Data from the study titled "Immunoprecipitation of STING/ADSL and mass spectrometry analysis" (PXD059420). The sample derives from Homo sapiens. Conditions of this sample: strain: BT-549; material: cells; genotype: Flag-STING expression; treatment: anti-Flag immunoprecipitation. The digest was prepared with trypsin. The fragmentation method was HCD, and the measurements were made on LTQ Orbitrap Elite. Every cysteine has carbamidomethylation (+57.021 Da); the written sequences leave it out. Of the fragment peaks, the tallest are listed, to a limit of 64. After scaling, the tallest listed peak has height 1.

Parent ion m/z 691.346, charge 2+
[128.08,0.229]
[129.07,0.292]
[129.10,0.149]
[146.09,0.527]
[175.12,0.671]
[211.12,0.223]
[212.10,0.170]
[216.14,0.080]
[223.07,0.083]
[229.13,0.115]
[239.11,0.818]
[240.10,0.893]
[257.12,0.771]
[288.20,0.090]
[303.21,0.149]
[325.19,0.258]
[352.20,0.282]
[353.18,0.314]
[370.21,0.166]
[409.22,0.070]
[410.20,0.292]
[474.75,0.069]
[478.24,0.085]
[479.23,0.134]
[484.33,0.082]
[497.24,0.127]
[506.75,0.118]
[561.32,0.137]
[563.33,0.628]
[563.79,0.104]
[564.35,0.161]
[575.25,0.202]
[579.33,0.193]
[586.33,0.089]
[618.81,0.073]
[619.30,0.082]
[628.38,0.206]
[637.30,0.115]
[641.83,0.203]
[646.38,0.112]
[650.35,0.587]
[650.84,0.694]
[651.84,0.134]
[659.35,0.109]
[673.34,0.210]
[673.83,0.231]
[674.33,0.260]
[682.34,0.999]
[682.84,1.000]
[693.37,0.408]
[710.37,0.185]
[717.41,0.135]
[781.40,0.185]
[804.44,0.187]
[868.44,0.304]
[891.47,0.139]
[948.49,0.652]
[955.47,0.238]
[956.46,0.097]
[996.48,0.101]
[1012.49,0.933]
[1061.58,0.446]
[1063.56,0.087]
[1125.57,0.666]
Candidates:
* QQIGSSAM[+15.9949]PYKR 99%
Mods: oxidation on M8 | Chemical formula: C58H96N18O19S | Share of listed intensity explained: 63% | Backbone bonds with an ion: 9 of 11 | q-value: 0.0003 | From protein: Adenylosuccinate lyase (ADSL, P30566) | Measured neutral mass: 1380.677 Da
What each peak is: 175.12 y1 | 303.21 y2 | 563.33 y4 | 710.37 y5 | 781.40 y6 | 868.44 y7 | 955.47 y8 | 478.24 y8^2 | 1012.49 y9 | 506.75 y9^2 | 1125.57 y10 | 257.12 b2 | 370.21 b3 | 717.41 y6-CH4SO | 804.44 y7-CH4SO | 891.47 y8-CH4SO | 948.49 y9-CH4SO | 1061.58 y10-CH4SO | 618.81 y11-NH3^2 | 239.11 b2-H2O | 240.10 b2-NH3 | 352.20 b3-H2O | 353.18 b3-NH3 | 409.22 b4-H2O | 410.20 b4-NH3 | 497.24 b5-NH3 | 229.13 a2 | 659.35 parent-CH4SO^2 | 682.34 parent-H2O^2 | 682.84 parent-NH3^2